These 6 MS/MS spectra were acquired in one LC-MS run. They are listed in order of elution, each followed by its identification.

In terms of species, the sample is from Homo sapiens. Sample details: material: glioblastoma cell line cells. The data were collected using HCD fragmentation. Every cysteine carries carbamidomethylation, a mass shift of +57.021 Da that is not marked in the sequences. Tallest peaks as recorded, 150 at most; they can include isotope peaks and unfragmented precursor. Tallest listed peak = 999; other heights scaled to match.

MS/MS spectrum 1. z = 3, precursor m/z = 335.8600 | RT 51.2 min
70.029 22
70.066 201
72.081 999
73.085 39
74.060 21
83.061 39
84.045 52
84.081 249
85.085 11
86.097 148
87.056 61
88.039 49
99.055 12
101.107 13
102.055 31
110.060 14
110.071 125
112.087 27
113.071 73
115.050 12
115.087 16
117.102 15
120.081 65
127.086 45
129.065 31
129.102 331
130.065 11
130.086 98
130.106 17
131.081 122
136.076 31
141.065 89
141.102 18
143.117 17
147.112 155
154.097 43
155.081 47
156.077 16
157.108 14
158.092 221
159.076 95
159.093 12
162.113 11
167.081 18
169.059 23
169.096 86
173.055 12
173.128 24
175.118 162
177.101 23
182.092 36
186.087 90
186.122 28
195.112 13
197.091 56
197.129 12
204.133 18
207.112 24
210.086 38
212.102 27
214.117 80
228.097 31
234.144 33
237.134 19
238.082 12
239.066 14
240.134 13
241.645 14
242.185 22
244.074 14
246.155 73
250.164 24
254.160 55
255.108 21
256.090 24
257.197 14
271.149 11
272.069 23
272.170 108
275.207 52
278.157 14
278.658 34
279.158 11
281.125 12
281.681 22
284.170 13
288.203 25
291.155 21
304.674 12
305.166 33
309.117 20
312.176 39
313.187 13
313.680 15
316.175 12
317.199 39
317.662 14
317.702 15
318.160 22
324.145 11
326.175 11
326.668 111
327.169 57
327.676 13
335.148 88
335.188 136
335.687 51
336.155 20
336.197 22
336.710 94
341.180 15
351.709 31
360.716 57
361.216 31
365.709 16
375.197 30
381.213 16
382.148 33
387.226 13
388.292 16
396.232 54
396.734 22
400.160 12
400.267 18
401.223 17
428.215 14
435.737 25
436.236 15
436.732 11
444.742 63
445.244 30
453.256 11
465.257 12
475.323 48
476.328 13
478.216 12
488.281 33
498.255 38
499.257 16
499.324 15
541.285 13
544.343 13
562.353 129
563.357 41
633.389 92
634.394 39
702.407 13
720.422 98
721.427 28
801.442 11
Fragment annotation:
Imm-V 72.081
y1-18 129.102
Imm-K-17 84.081
y1 147.112
Imm-L/I 86.097
y5 562.353
y1-17 130.086
y7 720.422
y6 633.389
b2 214.117
y9-17^2 444.742
Imm-N 87.056
y7^2 360.716
b2-17 197.091
y8^2 396.232
y2 275.207
y4 475.323
y5 13C 563.357
y6^2 317.199
Imm-V 13C 73.085
y6 13C 634.394
y7^2 13C 361.216
y7-18^2 351.709
y9-17^2 13C 445.244
y7 13C 721.427
a2 186.122
y5^2 281.681
y8^2 13C 396.734
y1^2 74.060
y1-18 13C 130.106
y3 388.292
y6^2 13C 317.702
y2-18 257.197
y4 13C 476.328
y5-18 544.343
Imm-K 101.107
y7-18 702.407
y8-18^2 387.226
y9^2 453.256
Imm-K-17 13C 85.085
ID: VNASASSLKK with an M+1 precursor, high, 90%

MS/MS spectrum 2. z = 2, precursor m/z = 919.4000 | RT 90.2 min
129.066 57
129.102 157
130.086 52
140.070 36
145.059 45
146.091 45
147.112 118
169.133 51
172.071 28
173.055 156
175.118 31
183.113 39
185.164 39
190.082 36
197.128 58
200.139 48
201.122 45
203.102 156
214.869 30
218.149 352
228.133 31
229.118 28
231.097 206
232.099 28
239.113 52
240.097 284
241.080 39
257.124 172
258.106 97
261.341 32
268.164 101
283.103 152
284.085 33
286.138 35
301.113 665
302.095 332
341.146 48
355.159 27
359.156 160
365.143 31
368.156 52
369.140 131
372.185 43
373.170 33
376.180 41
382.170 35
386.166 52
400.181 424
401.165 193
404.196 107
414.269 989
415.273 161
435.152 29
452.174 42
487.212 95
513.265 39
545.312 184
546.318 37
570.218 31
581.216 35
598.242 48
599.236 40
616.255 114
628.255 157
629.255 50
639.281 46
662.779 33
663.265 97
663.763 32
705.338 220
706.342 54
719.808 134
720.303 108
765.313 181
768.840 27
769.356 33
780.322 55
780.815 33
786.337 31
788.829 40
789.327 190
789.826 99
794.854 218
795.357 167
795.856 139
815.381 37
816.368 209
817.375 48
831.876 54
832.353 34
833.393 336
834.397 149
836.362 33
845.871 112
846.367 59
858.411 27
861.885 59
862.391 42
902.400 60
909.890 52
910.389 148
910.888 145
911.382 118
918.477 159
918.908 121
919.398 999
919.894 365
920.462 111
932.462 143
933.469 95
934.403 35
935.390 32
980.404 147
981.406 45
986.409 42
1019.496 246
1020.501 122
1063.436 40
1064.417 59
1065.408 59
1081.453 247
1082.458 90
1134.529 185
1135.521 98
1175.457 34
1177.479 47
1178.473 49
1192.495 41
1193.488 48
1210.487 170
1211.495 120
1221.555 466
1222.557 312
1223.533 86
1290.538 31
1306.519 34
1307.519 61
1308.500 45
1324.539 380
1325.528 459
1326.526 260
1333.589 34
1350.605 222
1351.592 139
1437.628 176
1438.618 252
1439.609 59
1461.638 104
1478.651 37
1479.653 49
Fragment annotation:
y4 414.269
y11 1221.555
y2 218.149
y7 833.393
y11 13C 1222.557
int. EQ-18 240.097
y9 1019.496
y12 1350.605
y6 705.338
y14-18^2 794.854
y7-17 816.368
b2 231.097
y10 1134.529
y5 545.312
int. QQ 257.124
y14-18^2 13C 795.357
y4 13C 415.273
b3 359.156
y1-18 129.102
a2 203.102
y7 13C 834.397
precursor-17^2 910.389
precursor-17^2 13C 910.888
y8 932.462
y14-18^2 13C2 795.856
y9 13C 1020.501
precursor^2 918.908
y1 147.112
precursor-17^2 13C2 911.382
b5 616.255
y13-17 1461.638
int. PVA 268.164
int. EQ 258.106
y8 13C 933.469
b4 487.212
int. PV 197.128
y6 13C 706.342
y1-17 130.086
int. EQQ-18 368.156
int. EQQ 386.166
precursor-18^2 909.890
int. PV-28 169.133
y13 13C 1479.653
b5-18 598.242
b3-18 341.146
y2-18 200.139
y7-17 13C 817.375
y2-17 201.122
b9-18 986.409
b5-17 599.236
y13 1478.651
y5 13C 546.318
y12-17 1333.589
int. VQ 228.133
b2 13C 232.099
ID: TEQQESDSVQCMPVAK with an M+1 precursor, high, 90%

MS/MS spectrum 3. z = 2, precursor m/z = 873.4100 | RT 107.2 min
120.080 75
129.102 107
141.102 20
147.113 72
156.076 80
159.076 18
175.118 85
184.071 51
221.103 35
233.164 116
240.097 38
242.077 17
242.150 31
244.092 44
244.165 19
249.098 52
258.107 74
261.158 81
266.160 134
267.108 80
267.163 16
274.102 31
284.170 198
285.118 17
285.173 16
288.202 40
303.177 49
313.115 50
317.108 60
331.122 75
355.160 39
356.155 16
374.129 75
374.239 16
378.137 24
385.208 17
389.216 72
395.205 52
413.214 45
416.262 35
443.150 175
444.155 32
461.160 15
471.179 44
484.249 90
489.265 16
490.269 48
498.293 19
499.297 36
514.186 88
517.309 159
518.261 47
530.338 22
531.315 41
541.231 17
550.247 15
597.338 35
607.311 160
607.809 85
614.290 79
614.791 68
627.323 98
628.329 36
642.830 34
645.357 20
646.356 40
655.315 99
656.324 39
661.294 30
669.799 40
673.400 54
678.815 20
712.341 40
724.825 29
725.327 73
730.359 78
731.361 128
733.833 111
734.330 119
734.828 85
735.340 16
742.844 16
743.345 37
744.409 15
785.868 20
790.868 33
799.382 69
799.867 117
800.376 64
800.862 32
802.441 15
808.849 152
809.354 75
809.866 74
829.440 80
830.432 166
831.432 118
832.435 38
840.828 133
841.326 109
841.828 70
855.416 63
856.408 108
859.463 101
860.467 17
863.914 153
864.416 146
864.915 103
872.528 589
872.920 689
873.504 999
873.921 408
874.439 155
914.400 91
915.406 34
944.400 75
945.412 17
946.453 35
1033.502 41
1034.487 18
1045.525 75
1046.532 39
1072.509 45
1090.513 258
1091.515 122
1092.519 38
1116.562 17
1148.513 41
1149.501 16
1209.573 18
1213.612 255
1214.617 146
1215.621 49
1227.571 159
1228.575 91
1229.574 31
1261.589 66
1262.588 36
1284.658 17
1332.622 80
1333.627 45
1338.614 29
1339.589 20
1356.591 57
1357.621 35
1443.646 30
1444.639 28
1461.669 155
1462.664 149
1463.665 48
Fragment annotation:
precursor^2 872.920
y10 1090.513
y2 284.170
y11 1227.571
b13 1461.669
precursor-18^2 863.914
b13 13C 1462.664
precursor-18^2 13C 864.416
y2-18 266.160
y10 13C 1091.515
y13-17^2 734.330
b14^2 799.867
a2 233.164
y13-18^2 733.833
y1-18 129.102
precursor-18^2 13C2 864.915
b5 655.315
a5 627.323
y11 13C 1228.575
b8 914.400
y4 484.249
y13-17^2 13C 734.828
b2 261.158
b12 1332.622
int. EH 267.108
y11^2 614.290
Imm-F 120.080
int. QE 258.107
y1 147.113
b3 389.216
b7 799.382
y11^2 13C 614.791
b11 1261.589
b14^2 13C 800.376
y12 1356.591
int. EH-18 249.098
y3-18 395.205
a4 490.269
b13 13C2 1463.665
b4 518.261
b12 13C 1333.627
y10-18 1072.509
y3 413.214
y9 1033.502
b10 1148.513
b6 712.341
y12-18^2 669.799
b5 13C 656.324
y10 13C2 1092.519
int. QE-18 240.097
y13^2 13C 743.345
b11 13C 1262.588
a5 13C 628.329
y5 597.338
y8 946.453
b8 13C 915.406
b14-18^2 790.868
int. LQ 242.150
y11 13C2 1229.574
b13-18 1443.646
y12-18 1338.614
b13-18 13C 1444.639
y12^2 678.815
y12-17 1339.589
y11-18 1209.573
y13^2 742.844
y2-18 13C 267.163
y2 13C 285.173
y6 744.409
ID: FLQEHGSDSFLAEHK with an M+1 precursor, high, 90%

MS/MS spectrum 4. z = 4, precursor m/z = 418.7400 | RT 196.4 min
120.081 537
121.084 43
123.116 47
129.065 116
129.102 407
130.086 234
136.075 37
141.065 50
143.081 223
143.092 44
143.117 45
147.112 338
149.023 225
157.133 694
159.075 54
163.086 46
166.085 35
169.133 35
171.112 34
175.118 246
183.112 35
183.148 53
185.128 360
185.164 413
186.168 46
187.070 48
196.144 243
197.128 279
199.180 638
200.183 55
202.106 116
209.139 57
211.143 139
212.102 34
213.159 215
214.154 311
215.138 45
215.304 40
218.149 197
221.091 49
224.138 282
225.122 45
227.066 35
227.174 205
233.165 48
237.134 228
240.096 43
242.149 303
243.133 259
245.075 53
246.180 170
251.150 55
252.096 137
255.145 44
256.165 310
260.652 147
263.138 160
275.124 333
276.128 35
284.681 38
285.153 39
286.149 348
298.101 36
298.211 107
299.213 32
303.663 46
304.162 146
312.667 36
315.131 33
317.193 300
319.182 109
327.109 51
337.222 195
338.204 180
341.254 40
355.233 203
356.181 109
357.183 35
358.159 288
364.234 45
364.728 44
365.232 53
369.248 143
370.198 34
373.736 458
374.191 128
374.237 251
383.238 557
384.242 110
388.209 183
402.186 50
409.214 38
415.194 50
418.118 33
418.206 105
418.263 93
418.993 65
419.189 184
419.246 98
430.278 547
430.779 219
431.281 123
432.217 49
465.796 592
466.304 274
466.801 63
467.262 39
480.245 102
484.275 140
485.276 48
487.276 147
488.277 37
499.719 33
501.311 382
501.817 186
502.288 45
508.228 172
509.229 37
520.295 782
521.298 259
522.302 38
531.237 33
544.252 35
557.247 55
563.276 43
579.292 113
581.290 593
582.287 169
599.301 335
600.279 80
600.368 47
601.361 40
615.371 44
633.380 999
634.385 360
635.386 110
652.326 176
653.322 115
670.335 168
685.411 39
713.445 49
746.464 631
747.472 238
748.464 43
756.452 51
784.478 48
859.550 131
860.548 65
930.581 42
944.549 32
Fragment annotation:
y5 633.380
y4 520.295
int. AL-28 157.133
int. IL-28 199.180
y6 746.464
b5-18 581.290
y8^2 465.796
y3 383.238
y7^2 430.278
y6^2 373.736
y1-18 129.102
y9^2 501.311
int. AL 185.128
y5 13C 634.385
y1 147.112
b5 599.301
int. HH 275.124
a2 214.154
int. AAL 256.165
b2 242.149
y5^2 317.193
int. LED 358.159
b2-18 224.138
int. LE 243.133
y4 13C 521.298
y6^2 13C 374.237
y6 13C 747.472
y1-17 130.086
int. HV 237.134
int. AA 143.081
y7^2 13C 430.779
int. IL 227.174
b3 355.233
b3-18 337.222
y9^2 13C 501.817
int. IHH 388.209
b3-17 338.204
b6-18 652.326
y2 246.180
b6 670.335
y4^2 260.652
int. IHHV 487.276
int. AALI 369.248
b4 484.275
y7 859.550
int. HHV 374.191
y7^2 13C2 431.281
y5 13C2 635.386
y3 13C 384.242
int. ALI 298.211
y7 13C 860.548
int. HV-28 209.139
int. IH 251.150
int. IL-28 13C 200.183
int. DA-28 159.075
int. ED 245.075
int. DA 187.070
b4 13C 485.276
int. IIH 364.234
b2-17 225.122
y4-18 502.288
int. LE-28 215.138
y8 930.581
y4 13C2 522.302
int. IHHV 13C 488.277
int. HH 13C 276.128
int. ED-18 227.066
int. ALI 13C 299.213
ID: QILEDAAALIIHHVK with an M+1 precursor, high, 90%

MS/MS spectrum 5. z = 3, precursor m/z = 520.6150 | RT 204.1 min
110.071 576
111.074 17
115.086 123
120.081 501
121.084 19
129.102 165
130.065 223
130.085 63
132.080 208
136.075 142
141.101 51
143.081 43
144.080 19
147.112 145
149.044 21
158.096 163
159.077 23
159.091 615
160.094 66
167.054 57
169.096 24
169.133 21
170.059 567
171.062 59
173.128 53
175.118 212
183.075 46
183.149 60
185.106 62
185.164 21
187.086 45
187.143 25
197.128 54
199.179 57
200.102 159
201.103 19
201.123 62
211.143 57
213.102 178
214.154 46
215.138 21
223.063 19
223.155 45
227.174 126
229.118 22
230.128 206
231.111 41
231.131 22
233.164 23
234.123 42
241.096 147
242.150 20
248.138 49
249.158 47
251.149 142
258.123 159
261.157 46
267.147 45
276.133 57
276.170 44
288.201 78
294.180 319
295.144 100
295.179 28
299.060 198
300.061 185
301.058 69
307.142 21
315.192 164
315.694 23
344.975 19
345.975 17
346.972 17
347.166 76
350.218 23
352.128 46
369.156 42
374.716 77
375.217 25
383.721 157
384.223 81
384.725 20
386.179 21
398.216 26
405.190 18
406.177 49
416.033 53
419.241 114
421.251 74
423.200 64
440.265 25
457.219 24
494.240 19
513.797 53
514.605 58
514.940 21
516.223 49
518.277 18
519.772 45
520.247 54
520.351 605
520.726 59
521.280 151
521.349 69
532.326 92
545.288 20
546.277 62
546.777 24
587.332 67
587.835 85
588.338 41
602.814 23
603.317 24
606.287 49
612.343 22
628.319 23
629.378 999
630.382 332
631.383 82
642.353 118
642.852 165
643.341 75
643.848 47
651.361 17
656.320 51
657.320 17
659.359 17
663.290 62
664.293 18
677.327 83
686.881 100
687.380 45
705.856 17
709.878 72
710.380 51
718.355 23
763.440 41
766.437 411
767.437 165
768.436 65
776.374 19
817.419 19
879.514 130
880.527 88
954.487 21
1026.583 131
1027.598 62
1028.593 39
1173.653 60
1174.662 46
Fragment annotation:
y5 629.378
Imm-W 159.091
Imm-H 110.071
Imm-F 120.081
y6 766.437
y5 13C 630.382
y1 175.118
a2 230.128
y6 13C 767.437
y10-17^2 642.852
y5^2 315.192
b2 258.123
int. AQ 200.102
y6^2 383.721
int. IH 251.149
y8 1026.583
y7 879.514
y3 419.241
y11^2 686.881
int. FF 295.144
y4 532.326
y9^2 13C 587.835
y5 13C2 631.383
y6^2 13C 384.223
y2 288.201
y9^2 587.332
Imm-W 13C 160.094
y6 13C2 768.436
int. QFF 423.200
b5-17 663.290
int. PL-28 183.149
y9 1173.653
precursor-17^3 514.605
int. PL 211.143
int. QF 276.133
y8^2 513.797
int. QF-28 248.138
b4-17 516.223
int. FI 261.157
y9 13C 1174.662
int. IH-28 223.155
int. FF-28 267.147
y11^2 13C 687.380
b3-17 369.156
y9^2 13C2 588.338
int. FIH 398.216
y7^2 440.265
b7-17^2 457.219
y5^2 13C 315.694
int. FI-28 233.164
a2 13C 231.131
precursor-17^3 13C 514.940
b3 386.179
y6^2 13C2 384.725
int. FFIH 545.288
int. AQFF 494.240
b6-17 776.374
int. AQ 13C 201.103
Imm-F 13C 121.084
b5-17 13C 664.293
Imm-H 13C 111.074
y10^2 651.361
ID: WAQFFIHPLMIR with an M+1 precursor, high, 90%

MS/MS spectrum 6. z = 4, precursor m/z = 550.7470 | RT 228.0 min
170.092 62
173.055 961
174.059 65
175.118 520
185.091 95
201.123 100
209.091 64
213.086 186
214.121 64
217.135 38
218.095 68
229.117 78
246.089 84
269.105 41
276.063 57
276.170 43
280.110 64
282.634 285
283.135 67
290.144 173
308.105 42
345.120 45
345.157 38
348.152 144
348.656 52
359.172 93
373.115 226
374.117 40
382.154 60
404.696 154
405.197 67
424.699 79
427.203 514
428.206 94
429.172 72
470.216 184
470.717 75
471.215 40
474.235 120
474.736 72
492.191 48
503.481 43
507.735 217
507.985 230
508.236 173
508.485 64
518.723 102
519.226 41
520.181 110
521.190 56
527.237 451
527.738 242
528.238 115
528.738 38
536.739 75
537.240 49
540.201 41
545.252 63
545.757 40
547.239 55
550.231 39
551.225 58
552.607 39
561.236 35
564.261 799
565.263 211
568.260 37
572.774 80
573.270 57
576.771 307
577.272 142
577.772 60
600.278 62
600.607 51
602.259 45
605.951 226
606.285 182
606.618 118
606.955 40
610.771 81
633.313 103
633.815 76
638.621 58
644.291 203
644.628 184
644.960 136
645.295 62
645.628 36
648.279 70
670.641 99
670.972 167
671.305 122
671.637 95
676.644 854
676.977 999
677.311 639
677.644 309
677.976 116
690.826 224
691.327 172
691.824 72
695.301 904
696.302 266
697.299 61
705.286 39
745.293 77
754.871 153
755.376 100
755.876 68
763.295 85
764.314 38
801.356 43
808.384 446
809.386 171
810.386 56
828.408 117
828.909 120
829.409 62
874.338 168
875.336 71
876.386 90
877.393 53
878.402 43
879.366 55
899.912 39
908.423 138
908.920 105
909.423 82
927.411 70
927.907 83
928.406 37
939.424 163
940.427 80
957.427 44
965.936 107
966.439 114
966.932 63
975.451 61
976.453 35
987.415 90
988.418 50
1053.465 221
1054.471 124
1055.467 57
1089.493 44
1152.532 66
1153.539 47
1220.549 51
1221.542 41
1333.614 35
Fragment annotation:
y16^3 13C 676.977
b1 173.055
y5 695.301
y16^3 676.644
y4 564.261
y16^3 13C2 677.311
y1 175.118
y3 427.203
y8^2 527.237
y6 808.384
y16^3 13C3 677.644
y9^2 576.771
y4^2 282.634
y5 13C 696.302
y8^2 13C 527.738
y16^4 13C 507.985
y14^3 605.951
int. PDC 373.115
y11^2 690.826
y8 1053.465
y16^4 507.735
y4 13C 565.263
y15^3 644.291
int. PD 213.086
y7^2 470.216
y15^3 13C 644.628
y14^3 13C 606.285
y2 290.144
y16^4 13C2 508.236
y11^2 13C 691.327
y6 13C 809.386
y7 939.424
y6^2 404.696
y12^2 754.871
y5^2 348.152
y9^2 13C 577.272
y14^2 908.423
y15^3 13C2 644.960
y8 13C 1054.471
y13^2 13C 828.909
y14^3 13C2 606.618
y13^2 828.408
y8^2 13C2 528.238
y15^2 13C 966.439
int. PDCF 520.181
y15^2 965.936
y14^2 13C 908.920
y10^2 633.313
y8-17^2 518.723
int. DI-28 201.123
y12^2 13C 755.376
int. PD-28 185.091
y3 13C 428.206
int. NML 359.172
int. NM 246.089
y14^2 13C2 909.423
y7 13C 940.427
int. DI 229.117
y10^2 13C 633.815
y7^2 13C 470.717
y11^2 13C2 691.824
int. PDCFK 648.279
y12^2 13C2 755.876
int. NM-28 218.095
y4^2 13C 283.135
y6^2 13C 405.197
y9 1152.532
b1 13C 174.059
int. CF-28 280.110
y16^4 13C3 508.485
y15^2 13C2 966.932
y13^2 13C2 829.409
y15^3 13C3 645.295
y9^2 13C2 577.772
int. DCFK 551.225
y8 13C2 1055.467
int. DC 276.063
int. MHHD 521.190
y6 13C2 810.386
y4-17 547.239
y5^2 13C 348.656
y9 13C 1153.539
y15-17^2 957.427
int. FK 276.170
int. CF 308.105
int. MH 269.105
y8-17^2 13C 519.226
y7^2 13C2 471.215
int. PDC 13C 374.117
y14^3 13C3 606.955
y14-17^2 899.912
y13^3 552.607
y8^2 13C3 528.738
int. VNM 345.157
y9-17^2 568.260
ID: (carb)-EPDCFKDIVNMLMHHDR, very high, 99%